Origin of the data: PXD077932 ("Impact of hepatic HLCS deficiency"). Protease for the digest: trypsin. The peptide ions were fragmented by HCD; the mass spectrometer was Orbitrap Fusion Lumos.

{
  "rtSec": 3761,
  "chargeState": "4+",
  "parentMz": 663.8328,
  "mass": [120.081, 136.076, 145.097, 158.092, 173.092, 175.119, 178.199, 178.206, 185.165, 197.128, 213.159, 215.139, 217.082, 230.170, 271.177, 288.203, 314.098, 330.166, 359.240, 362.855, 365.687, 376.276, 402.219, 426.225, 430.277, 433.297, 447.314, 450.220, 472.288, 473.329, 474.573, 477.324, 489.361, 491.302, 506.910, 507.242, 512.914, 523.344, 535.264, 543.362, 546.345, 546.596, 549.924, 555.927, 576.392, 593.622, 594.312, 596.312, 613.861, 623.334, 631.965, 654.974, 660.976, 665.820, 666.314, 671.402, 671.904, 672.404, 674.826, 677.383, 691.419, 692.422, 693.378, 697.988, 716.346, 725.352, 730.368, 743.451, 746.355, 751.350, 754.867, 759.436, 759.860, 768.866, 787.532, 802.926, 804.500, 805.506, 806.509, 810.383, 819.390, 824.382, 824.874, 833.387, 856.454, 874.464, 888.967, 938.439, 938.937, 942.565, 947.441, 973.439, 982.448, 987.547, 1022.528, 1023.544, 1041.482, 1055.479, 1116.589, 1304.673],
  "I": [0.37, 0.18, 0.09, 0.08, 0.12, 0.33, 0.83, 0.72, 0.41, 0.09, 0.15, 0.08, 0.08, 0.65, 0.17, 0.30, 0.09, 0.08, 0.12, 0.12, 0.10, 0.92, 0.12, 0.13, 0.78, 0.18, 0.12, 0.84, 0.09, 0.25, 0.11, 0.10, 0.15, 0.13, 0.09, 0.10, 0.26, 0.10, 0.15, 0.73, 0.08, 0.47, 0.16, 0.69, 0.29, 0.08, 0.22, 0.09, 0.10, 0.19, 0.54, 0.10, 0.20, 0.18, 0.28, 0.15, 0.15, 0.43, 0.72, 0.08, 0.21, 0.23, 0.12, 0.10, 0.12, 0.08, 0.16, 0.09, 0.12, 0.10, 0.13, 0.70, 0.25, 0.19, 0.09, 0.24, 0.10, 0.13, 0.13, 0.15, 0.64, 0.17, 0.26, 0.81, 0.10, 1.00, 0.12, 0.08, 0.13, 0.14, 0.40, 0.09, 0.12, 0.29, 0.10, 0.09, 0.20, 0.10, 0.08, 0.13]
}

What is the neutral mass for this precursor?
Applying (m/z − 1.00728) × 4 yields 2651.302 Da.

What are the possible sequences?
(tmt)-GDRGDRAEFDTSEIDSEIAALR
How sure: 99%
Not ruled out: none

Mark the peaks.
y1: 175.119
y2: 288.203
y3: 359.240
y4: 430.277
y5: 543.362
y6: 672.404
y7: 759.436
y8: 874.464
y9: 987.547
y10: 1116.589
y12: 1304.673
b2: 402.219
b5: 730.368
b5++: 365.687
b8+++: 362.855
b10++: 674.826
b10+++: 450.220
b11++: 725.352
b12++: 768.866
b12+++: 512.914
b13++: 833.387
b13+++: 555.927
b14+++: 593.622
b15++: 947.441
b15+++: 631.965
b16+++: 660.976
b17++: 1055.479
y1-NH3: 158.092
y2-NH3: 271.177
y8-H2O: 856.454
b8-NH3++: 535.264
b10-H2O++: 665.820
b10-NH3++: 666.314
b11-H2O++: 716.346
b12-H2O++: 759.860
b13-H2O++: 824.382
b13-NH3++: 824.874
b15-H2O++: 938.439
b15-NH3++: 938.937
b16-NH3++: 982.448
int(DT): 217.082
int(SEI): 330.166
imm. F: 120.081
intact tag: 230.170

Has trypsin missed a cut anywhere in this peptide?
Missed after R3 and R6; count 2.

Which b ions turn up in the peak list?
b2, b5, b8, b10, b11, b12, b13, b14, b15, b16 and b17.